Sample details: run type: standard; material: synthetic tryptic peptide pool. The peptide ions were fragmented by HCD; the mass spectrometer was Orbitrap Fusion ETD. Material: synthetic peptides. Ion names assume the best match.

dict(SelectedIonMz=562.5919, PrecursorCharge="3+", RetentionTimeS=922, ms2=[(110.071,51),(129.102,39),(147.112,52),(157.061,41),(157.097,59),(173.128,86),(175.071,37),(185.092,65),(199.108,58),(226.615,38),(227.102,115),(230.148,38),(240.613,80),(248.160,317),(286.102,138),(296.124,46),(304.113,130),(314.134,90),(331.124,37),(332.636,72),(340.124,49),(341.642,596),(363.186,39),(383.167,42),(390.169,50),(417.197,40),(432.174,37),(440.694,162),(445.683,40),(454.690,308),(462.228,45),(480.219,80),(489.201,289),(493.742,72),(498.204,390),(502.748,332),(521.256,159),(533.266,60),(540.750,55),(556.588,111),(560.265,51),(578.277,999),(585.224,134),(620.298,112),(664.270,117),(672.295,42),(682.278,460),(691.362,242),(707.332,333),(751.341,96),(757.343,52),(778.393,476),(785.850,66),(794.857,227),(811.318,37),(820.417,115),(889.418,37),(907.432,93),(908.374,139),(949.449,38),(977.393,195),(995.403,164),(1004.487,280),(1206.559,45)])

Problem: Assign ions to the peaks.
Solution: imm(H) = 110.071, y1-H2O = 129.102, y1 = 147.112, internal SS-H2O = 157.061, a2 = 157.097, internal SS = 175.071, b2 = 185.092, internal PE-CO = 199.108, internal PE = 227.102, y2-H2O = 230.148, b5²⁺ = 240.613, y2 = 248.160, internal PES-H2O = 296.124, internal PES = 314.134, internal GGTD = 331.124, b7-H2O²⁺ = 332.636, internal HSD = 340.124, b7²⁺ = 341.642, y3 = 363.186, internal SSAH = 383.167, b8²⁺ = 390.169, b9-H2O²⁺ = 445.683, b9²⁺ = 454.690, b5 = 480.219, b10-H2O²⁺ = 489.201, y10-H2O²⁺ = 493.742, b10²⁺ = 498.204, y10²⁺ = 502.748, y5 = 521.256, precursor-H2O³⁺ = 556.588, y11²⁺ = 560.265, y6 = 578.277, b7-H2O = 664.270, b7 = 682.278, y7 = 691.362, y15²⁺ = 751.341, y8 = 778.393, y16-H2O²⁺ = 785.850, y16²⁺ = 794.857, y9-H2O = 889.418, y9 = 907.432, b9 = 908.374, b10-H2O = 977.393, b10 = 995.403, y10 = 1004.487

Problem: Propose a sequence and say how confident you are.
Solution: PSSAHSDPESLGGTDTK
How sure: firm

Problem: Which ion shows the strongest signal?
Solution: Assignment for m/z 578.277: y6, i.e. the last 6 residues (GGTDTK), charge 1+.

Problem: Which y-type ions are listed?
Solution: y1, y2, y3, y5, y6, y7, y8, y9, y10, y11, y15 and y16.

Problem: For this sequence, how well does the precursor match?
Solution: Expected m/z 562.5920; deviation -0.1 ppm.